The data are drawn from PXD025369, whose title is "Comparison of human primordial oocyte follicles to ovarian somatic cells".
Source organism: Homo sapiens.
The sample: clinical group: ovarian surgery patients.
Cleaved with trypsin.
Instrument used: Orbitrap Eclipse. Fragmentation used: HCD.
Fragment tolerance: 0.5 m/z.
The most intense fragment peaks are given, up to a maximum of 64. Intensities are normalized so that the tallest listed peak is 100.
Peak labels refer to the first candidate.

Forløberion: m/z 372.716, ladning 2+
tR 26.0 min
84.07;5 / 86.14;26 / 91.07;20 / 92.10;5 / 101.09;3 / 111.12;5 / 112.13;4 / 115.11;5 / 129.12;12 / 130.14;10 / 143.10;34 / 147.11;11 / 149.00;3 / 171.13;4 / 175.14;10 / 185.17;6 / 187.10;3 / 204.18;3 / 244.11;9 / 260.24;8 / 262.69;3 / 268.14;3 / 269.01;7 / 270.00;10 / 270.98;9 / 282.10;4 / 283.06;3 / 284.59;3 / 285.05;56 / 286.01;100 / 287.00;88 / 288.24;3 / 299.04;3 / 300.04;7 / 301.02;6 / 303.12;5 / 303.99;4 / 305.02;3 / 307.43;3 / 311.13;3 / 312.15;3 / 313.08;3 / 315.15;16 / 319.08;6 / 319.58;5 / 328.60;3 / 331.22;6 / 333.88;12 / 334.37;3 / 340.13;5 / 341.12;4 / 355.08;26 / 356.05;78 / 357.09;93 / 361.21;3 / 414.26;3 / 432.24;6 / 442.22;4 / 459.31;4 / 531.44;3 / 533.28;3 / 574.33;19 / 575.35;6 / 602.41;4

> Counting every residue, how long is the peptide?
7 residues long.

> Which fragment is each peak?
L/I immonium at 86.14, y1-H2O at 129.12, a2 at 143.10, y1 at 147.11, b2 at 171.13, y2 at 260.24, b3-H2O at 268.14, b3 at 286.01, y3 at 331.22, b4 at 414.26, y4-NH3 at 442.22, y4 at 459.31, y5 at 574.33, y5 isotope at 575.35

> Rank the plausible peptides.
GLDQALK
ID confidence: 90%

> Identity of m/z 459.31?
m/z 459.31: y4, the last 4 residues (QALK), charge 1+.

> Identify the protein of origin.
Zinc finger C2HC domain-containing protein 1A (ZC2HC1A, Q96GY0), residues 96 to 102.

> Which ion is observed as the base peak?
The ion b3 accounts for m/z 286.01: the first 3 residues (GLD), charge 1+.